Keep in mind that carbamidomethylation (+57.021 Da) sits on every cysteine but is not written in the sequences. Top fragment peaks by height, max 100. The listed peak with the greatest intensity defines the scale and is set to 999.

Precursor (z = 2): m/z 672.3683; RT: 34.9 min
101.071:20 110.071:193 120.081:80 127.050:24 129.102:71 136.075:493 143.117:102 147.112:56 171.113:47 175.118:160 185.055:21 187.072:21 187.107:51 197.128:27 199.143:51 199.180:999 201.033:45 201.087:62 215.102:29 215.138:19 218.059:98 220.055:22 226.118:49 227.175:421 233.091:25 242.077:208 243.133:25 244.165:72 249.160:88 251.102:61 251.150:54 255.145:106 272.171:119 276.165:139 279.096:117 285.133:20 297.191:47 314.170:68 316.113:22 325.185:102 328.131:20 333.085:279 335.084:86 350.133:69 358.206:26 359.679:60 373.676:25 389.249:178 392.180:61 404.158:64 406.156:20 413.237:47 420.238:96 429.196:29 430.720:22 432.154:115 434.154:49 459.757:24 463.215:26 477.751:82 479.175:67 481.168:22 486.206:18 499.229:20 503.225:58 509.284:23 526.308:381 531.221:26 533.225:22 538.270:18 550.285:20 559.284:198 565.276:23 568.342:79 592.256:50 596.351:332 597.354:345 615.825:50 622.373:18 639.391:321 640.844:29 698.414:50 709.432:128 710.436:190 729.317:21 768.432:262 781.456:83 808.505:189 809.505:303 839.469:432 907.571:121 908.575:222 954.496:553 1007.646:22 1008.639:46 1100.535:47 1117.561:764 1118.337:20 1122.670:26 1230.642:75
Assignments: {"110.071": "immonium H", "136.075": "immonium Y", "175.118": "y1", "187.072": "internal-DA", "197.128": "internal-LT-18", "199.180": "a2", "201.087": "internal-AE", "215.138": "internal-LT", "227.175": "b2", "243.133": "internal-EI", "251.102": "internal-YD-28", "251.150": "internal-IH", "276.165": "y2", "279.096": "internal-YD", "314.170": "internal-AEI", "316.113": "internal-DAE", "350.133": "internal-YDA", "389.249": "y3", "392.180": "internal-LYD", "420.238": "y7^2", "429.196": "internal-DAEI", "463.215": "internal-LYDA", "477.751": "y8^2", "479.175": "internal-YDAE", "509.284": "y4-17", "526.308": "y4", "559.284": "y9^2", "615.825": "y10^2", "639.391": "y5", "768.432": "y6", "839.469": "y7", "954.496": "y8", "1100.535": "y9-17", "1117.561": "y9", "1230.642": "y10"}
Best hit: LLYDAEIHLTR (very strong, 99%)
Chemical formula: C61H98N16O18; Explained intensity: 57%; Cleavages seen: 10 of 10; Source protein: Integrin alpha-2 (ITGA2, P17301); Organism: Homo sapiens; Measured neutral mass: 1342.722 Da; Order not fixed by the main ion series: none

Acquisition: Source species: Homo sapiens. Experimental condition: run type: fraction series; strain: MHCC97H; material: cells; health: hepatocellular carcinoma; method: Q Exactive, data-dependent LC-MS/MS. The method of fragmentation was HCD.